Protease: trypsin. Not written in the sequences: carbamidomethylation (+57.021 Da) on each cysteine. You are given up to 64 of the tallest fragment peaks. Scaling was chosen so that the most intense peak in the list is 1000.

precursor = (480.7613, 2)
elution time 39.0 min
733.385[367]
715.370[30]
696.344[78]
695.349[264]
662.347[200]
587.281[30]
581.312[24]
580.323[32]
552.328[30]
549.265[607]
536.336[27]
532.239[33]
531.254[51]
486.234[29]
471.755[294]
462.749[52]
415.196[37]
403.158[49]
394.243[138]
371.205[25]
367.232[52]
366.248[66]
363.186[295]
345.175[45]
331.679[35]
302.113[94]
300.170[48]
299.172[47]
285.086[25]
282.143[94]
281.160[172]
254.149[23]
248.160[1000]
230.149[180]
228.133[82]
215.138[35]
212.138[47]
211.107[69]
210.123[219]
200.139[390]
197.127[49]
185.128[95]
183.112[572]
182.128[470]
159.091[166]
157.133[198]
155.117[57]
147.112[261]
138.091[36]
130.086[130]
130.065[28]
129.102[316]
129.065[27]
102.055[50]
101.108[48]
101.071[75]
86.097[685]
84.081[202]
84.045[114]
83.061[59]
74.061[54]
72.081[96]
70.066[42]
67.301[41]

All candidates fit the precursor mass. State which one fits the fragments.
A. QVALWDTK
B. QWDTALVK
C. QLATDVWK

Select A (QVALWDTK). The matched b and y ions number 9 for A, 1 for B and 1 for C.

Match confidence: secure
Interpreted peaks:
imm(V): 72.081
imm(T): 74.061
imm(Q-NH3): 84.045
imm(K-NH3): 84.081
imm(L/I): 86.097
a1: 101.071
imm(K): 101.108
y1-H2O: 129.102
y1-NH3: 130.086
y1: 147.112
internal-AL-CO: 157.133
imm(W): 159.091
internal-AL: 185.128
a2: 200.139
b2-H2O: 210.123
b2-NH3: 211.107
b2: 228.133
y2-H2O: 230.149
y2: 248.160
b3-H2O: 281.160
b3-NH3: 282.143
b3: 299.172
internal-LW: 300.170
internal-WD: 302.113
y5++: 331.679
y3-H2O: 345.175
y3: 363.186
internal-ALW: 371.205
b4-H2O: 394.243
internal-WDT: 403.158
internal-LWD: 415.196
prec-H2O++: 471.755
internal-ALWD: 486.234
y4-H2O: 531.254
y4-NH3: 532.239
y4: 549.265
b5-H2O: 580.323
y5: 662.347
b6-H2O: 695.349
y6-H2O: 715.370
y6: 733.385